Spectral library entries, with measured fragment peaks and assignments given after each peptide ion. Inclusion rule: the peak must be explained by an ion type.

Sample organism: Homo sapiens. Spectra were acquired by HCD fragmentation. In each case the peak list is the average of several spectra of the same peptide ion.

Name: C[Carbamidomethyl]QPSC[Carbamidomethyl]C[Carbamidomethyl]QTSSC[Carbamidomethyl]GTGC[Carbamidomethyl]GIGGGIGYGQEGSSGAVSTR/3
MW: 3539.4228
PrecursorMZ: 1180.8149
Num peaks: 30
101.071 6 imm. Q
133.043 46 a_1
136.076 15 imm. Y
175.119 36 y_1
185.092 7 int. PS
218.059 9 int. C[Carbamidomethyl]G
272.070 6 b_2-17
276.167 17 y_2
289.097 45 b_2
321.069 9 int. C[Carbamidomethyl]C[Carbamidomethyl]
327.112 17 int. PSC[Carbamidomethyl]-18
345.123 18 int. PSC[Carbamidomethyl]
363.199 100 y_3
449.128 12 int. C[Carbamidomethyl]C[Carbamidomethyl]Q
462.267 32 y_4
505.154 9 int. PSC[Carbamidomethyl]C[Carbamidomethyl]
533.305 9 y_5
590.326 32 y_6
633.213 34 b_5
677.358 35 y_7
734.259 8 int. PSC[Carbamidomethyl]C[Carbamidomethyl]QT
764.390 19 y_8
821.411 93 y_9
950.454 60 y_10
1078.512 15 y_11
1135.534 100 y_12
1298.598 28 y_13
1355.618 76 y_14
1582.745 7 y_17
1639.766 32 y_18
P(correct): 99%